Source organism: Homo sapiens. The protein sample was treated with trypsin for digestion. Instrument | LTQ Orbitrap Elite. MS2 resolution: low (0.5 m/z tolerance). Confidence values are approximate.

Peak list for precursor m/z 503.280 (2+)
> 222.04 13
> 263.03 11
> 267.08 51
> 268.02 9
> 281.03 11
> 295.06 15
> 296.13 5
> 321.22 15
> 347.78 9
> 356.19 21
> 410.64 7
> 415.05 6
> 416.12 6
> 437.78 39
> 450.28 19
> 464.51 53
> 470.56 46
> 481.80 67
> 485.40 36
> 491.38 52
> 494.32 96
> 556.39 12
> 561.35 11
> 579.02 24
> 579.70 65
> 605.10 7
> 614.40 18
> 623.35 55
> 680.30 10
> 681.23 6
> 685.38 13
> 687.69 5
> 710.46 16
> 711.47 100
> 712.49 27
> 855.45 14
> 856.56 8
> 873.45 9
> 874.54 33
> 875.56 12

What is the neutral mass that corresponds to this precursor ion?
That works out to 1004.545 Da: (m/z − 1.00728) × 2.

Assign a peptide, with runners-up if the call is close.
MYK[Label:2H(4)]EEGLK[Label:2H(4)], 99%

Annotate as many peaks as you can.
{"a_2": 267.08, "b_2": 295.06, "y_3": 321.22, "y_6++": 356.19, "y_7++": 437.78, "y_4": 450.28, "precursor-H2O++": 494.32, "b_4": 556.39, "y_5-H2O": 561.35, "b_5": 685.38, "y_6": 711.47, "y_6 isotope": 712.49, "b_7": 855.45, "y_7": 874.54, "y_7 isotope": 875.56}

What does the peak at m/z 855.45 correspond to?
m/z 855.45 is identified as b_7, representing the first 7 residues (MYKEEGL), charge 1+.

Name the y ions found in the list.
y3, y4, y6 and y7.

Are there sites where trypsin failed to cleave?
Zero missed sites.

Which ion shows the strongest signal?
The ion at m/z 711.47 is y_6, corresponding to the last 6 residues (KEEGLK), charge 1+.